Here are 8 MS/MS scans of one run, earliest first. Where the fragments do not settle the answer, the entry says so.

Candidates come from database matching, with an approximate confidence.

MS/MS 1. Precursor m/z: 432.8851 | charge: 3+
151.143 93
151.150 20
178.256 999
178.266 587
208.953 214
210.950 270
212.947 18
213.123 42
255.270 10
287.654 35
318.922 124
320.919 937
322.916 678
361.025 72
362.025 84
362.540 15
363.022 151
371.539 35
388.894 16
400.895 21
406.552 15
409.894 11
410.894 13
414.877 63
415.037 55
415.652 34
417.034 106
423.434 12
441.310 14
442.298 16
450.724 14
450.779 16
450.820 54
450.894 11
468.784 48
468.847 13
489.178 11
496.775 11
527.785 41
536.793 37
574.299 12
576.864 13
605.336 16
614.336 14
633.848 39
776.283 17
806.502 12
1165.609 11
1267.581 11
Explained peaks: no assignments
Interpretation: no confident match

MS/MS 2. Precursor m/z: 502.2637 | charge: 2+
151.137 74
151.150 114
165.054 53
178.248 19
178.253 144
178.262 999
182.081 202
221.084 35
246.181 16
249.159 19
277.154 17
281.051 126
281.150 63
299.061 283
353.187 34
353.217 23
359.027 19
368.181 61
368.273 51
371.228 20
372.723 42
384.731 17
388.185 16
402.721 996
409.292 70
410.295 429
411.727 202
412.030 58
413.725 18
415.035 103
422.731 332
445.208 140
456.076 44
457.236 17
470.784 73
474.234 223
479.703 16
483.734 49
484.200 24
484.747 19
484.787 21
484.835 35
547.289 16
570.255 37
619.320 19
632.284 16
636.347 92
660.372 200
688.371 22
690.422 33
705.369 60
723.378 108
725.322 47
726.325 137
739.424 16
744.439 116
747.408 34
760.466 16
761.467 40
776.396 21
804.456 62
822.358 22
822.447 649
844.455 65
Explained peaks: y1+ +Y = 182.08, y2+ +V = 281.15, y3+ +S = 368.18, b6+ = 636.35, b7+ +S = 723.38, b8+ +V = 822.45, b8++ = 411.73, b6-NH3+ = 619.32, b7-H2O+ = 705.37, b7-H2O++ = 353.19, b8-H2O++ = 402.72
Interpretation: HVANTLSVY - low, 60%; other - low, 40%

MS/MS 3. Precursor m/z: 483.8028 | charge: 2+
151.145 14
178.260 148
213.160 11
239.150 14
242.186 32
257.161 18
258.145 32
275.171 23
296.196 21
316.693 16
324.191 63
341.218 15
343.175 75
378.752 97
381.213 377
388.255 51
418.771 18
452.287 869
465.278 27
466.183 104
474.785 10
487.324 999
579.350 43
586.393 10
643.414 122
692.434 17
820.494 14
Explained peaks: no assignments
Interpretation: not identified

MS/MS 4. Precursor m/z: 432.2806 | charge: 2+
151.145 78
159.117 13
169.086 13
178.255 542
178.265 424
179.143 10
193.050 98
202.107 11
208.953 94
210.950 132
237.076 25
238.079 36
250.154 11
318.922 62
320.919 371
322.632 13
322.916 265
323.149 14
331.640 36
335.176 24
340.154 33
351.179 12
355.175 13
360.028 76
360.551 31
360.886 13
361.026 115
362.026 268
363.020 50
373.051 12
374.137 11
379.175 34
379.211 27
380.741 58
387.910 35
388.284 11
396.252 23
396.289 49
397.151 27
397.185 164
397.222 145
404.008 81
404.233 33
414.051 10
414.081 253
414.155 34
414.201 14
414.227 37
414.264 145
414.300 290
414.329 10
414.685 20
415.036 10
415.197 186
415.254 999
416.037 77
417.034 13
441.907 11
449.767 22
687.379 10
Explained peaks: no assignments
Interpretation: unassigned

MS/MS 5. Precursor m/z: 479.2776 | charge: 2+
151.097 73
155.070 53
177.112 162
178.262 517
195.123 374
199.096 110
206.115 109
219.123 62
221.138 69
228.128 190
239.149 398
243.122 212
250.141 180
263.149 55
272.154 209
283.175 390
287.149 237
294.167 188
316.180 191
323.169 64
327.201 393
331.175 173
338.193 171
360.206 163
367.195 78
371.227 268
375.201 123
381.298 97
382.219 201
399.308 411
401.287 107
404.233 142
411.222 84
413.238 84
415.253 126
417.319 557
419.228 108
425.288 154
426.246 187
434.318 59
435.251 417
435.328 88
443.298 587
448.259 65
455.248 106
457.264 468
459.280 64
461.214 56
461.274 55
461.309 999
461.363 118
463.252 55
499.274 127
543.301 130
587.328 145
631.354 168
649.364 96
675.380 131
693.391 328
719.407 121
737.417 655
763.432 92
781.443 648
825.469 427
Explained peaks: no assignments
Interpretation: unidentified

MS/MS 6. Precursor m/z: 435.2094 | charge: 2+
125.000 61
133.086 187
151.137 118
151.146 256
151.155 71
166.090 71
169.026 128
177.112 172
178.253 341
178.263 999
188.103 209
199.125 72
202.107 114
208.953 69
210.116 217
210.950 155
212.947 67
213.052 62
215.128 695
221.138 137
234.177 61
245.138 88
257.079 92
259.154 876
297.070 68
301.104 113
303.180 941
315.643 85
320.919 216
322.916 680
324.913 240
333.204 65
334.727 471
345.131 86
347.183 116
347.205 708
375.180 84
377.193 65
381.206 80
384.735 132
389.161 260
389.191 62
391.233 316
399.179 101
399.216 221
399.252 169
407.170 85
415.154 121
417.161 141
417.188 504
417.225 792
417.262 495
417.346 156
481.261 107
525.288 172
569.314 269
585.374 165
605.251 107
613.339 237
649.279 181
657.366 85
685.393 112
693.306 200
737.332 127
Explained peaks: no assignments
Interpretation: no peptide assigned

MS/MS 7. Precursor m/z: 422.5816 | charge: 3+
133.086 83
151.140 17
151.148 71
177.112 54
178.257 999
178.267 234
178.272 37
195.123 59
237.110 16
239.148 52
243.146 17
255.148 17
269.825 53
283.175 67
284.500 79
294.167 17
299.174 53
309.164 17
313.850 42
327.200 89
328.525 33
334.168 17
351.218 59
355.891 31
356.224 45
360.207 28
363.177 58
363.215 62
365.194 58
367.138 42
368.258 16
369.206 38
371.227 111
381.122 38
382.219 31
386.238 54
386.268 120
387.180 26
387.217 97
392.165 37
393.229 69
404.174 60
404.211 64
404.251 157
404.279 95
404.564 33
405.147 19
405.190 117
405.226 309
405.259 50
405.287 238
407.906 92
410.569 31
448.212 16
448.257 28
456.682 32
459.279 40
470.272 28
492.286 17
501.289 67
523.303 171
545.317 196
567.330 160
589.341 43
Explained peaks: no assignments
Interpretation: no reliable match

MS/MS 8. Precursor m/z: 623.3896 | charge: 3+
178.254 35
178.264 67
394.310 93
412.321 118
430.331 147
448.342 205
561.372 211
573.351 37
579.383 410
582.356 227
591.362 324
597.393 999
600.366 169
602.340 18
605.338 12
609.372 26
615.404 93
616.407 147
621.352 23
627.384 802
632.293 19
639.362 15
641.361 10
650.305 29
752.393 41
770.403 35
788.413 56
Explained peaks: no assignments
Interpretation: no peptide assigned

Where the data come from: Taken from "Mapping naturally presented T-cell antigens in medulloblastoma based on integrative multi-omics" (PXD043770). Source species: Homo sapiens. Was there a digestion step? No, the peptides were measured without protease treatment. MS instrument: Orbitrap Fusion Lumos | fragmentation: CID.